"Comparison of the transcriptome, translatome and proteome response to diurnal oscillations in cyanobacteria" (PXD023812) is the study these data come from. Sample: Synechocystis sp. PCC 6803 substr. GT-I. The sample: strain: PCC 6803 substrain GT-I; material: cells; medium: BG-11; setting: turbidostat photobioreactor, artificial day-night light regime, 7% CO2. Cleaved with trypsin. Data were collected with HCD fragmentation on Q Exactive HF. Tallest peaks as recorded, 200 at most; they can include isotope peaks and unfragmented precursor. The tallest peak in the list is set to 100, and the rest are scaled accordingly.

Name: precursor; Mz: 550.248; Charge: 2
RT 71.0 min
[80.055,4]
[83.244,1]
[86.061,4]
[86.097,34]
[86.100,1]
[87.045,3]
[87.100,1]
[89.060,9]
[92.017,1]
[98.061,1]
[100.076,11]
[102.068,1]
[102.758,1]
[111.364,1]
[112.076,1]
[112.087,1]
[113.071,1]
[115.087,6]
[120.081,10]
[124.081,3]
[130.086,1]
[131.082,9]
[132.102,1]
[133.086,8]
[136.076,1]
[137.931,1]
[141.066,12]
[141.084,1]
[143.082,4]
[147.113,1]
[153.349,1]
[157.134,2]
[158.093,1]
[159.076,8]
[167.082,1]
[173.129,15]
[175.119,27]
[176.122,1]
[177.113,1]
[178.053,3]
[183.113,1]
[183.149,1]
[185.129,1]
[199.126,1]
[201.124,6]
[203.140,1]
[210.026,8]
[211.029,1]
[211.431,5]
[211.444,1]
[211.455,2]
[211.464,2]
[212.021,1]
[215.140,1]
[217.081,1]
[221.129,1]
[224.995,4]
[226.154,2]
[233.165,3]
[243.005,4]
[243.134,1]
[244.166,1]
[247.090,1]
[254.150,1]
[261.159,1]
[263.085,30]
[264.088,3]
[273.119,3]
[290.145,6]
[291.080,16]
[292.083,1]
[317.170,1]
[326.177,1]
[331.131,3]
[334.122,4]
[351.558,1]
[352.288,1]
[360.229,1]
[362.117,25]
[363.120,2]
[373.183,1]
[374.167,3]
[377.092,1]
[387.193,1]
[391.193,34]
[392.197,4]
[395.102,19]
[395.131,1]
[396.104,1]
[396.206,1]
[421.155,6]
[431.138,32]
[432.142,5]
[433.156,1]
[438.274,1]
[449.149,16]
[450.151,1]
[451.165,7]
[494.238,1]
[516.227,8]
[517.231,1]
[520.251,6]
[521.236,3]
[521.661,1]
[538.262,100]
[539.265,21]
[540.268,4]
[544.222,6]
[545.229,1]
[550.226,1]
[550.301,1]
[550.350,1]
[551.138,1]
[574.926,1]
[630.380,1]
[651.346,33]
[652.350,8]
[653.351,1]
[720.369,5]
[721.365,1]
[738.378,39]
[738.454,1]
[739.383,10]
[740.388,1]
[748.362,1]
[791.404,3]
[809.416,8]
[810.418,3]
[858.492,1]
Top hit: C[+39.9949]FASLFTDR (prob. 75%)
Neutral mass: 1098.481 Da
Interpreted peaks:
mz,ion
86.097,Imm-L/I
87.100,Imm-L/I iso1
112.087,Imm-R-NH3
120.081,Imm-F
131.082,int. AS-CO
141.066,int. AS-H2O
158.093,y1-NH3
159.076,int. AS
173.129,int. SL-CO
175.119,y1
176.122,y1 iso1
183.113,int. SL-H2O
201.124,int. SL
217.081,int. TD
233.165,int. LF-CO
261.159,int. LF
263.085,a2
264.088,a2 iso1
273.119,y2-NH3
290.145,y2
291.080,b2
292.083,b2 iso1
317.170,y5-H2O^2
326.177,y5^2
334.122,a3
362.117,b3
363.120,b3 iso1
373.183,y3-H2O
374.167,y3-NH3
391.193,y3
392.197,y3 iso1
396.206,y7-H2O^2
421.155,a4
431.138,b4-H2O
432.142,b4-H2O iso1
449.149,b4
450.151,b4 iso1
520.251,y4-H2O
521.236,y4-NH3
538.262,y4
539.265,y4 iso1
540.268,y4 iso2
544.222,b5-H2O
545.229,b5-H2O iso1
651.346,y5
652.350,y5 iso1
653.351,y5 iso2
720.369,y6-H2O
738.378,y6
739.383,y6 iso1
740.388,y6 iso2
791.404,y7-H2O
809.416,y7
810.418,y7 iso1